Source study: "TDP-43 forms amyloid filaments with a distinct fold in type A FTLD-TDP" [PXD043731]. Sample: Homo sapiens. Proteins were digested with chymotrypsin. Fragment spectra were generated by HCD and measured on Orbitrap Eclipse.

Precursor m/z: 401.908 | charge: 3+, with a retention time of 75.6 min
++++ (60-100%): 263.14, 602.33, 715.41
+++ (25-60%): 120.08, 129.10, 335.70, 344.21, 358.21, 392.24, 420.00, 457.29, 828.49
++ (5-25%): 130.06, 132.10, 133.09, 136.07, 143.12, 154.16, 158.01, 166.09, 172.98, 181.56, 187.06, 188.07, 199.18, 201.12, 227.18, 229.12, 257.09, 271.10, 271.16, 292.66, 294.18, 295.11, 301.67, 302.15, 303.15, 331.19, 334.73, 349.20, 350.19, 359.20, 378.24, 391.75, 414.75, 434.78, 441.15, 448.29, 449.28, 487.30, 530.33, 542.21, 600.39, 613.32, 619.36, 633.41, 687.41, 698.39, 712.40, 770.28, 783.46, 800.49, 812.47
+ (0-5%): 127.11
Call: RTTKDIILPF (very strong)
Monoisotopic mass: 1202.7023 Da
Backbone bonds with an ion: 7 of 9
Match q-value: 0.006
Source protein: AP-2 complex subunit mu (AP2M1, Q96CW1)
Protein positions: 278-287
Interpreted peaks:
| m/z | ion |
|---|---|
| 120.08 | imm F |
| 166.09 | y1 |
| 199.18 | int(II-28) |
| 201.12 | int(DI-28) |
| 227.18 | int(II) |
| 229.12 | int(DI) |
| 263.14 | y2 |
| 292.66 | b5-18(2+) |
| 301.67 | b5(2+) |
| 349.20 | b6-18(2+) |
| 358.21 | b6(2+) |
| 359.20 | b3 |
| 414.75 | b7(2+) |
| 487.30 | b4 |
| 602.33 | b5 |
| 687.41 | a6 |
| 698.39 | b6-17 |
| 715.41 | b6 |
| 800.49 | a7 |
| 828.49 | b7 |